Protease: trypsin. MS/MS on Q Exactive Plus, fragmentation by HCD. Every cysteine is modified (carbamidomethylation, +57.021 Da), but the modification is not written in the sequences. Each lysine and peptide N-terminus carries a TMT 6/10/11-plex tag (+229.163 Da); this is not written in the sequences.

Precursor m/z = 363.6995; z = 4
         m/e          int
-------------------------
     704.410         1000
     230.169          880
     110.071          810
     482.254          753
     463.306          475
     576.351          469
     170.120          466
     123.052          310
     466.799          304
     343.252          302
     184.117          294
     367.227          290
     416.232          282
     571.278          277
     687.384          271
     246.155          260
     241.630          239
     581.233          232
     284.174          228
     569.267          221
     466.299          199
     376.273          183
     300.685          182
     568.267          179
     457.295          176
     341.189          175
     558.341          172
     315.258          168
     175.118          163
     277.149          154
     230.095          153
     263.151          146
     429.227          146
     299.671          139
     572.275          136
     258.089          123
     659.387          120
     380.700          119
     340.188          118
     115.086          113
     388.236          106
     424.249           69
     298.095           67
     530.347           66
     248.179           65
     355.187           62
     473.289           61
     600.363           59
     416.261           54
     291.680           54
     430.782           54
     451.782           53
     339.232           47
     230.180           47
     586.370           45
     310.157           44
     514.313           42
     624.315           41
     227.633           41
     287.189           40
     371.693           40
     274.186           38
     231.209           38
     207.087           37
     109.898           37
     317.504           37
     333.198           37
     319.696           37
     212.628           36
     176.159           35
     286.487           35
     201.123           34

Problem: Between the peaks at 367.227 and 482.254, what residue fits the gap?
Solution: Here the gap is 115.027, a match for aspartate (D) with its residue mass of 115.027.

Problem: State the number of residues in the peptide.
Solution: Its length is 8 residues.

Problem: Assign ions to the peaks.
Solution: y1 +K (376.273) | y2 +S (463.306) | y3 +H (600.363) | y3²⁺ (300.685) | y4²⁺ +C (380.700) | y5²⁺ +P (429.227) | y5³⁺ (286.487) | b1 +H (367.227) | b1²⁺ (184.117) | b2 +D (482.254) | b2²⁺ (241.630) | y3-H2O²⁺ (291.680) | y4-H2O²⁺ (371.693) | a1 (339.232) | H immonium (110.071) | whole tag (230.169)

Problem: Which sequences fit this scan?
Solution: HDIPCHSK (confident)